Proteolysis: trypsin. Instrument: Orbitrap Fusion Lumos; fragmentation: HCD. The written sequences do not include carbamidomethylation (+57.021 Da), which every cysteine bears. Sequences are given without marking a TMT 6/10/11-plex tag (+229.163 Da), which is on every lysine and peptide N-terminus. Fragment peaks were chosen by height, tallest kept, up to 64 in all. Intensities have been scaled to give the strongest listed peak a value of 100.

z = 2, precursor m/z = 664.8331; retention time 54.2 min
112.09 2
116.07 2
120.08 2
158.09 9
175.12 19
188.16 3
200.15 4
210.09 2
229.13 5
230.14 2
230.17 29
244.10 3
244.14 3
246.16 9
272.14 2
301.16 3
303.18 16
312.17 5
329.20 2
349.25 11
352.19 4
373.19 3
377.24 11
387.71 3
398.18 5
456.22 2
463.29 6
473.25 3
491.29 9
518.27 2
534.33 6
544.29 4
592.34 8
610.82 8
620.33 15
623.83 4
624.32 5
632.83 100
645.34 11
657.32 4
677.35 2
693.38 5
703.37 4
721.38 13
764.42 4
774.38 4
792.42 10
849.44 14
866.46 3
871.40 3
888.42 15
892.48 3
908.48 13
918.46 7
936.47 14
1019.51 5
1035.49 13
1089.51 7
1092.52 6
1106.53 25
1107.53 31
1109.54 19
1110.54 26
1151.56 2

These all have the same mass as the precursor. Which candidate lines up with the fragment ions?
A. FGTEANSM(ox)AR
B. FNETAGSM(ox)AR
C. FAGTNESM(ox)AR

FNETAGSM(ox)AR, choice B.

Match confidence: 99%
Annotated peaks:
- immonium R-17, 112.09
- immonium F, 120.08
- y1-17, 158.09
- y1, 175.12
- y2-17, 229.13
- tag ion, 230.17
- y2, 246.16
- y3-64, 329.20
- a1, 349.25
- b1, 377.24
- a2, 463.29
- y5-64, 473.25
- b2, 491.29
- y6-64, 544.29
- a3, 592.34
- b3, 620.33
- prec-64^2, 632.83
- y7-64, 645.34
- a4, 693.38
- b4-18, 703.37
- b4, 721.38
- a5, 764.42
- y8-64, 774.38
- b5, 792.42
- b6, 849.44
- y9-64, 888.42
- a7, 908.48
- b7-18, 918.46
- b7, 936.47
- b8-64, 1019.51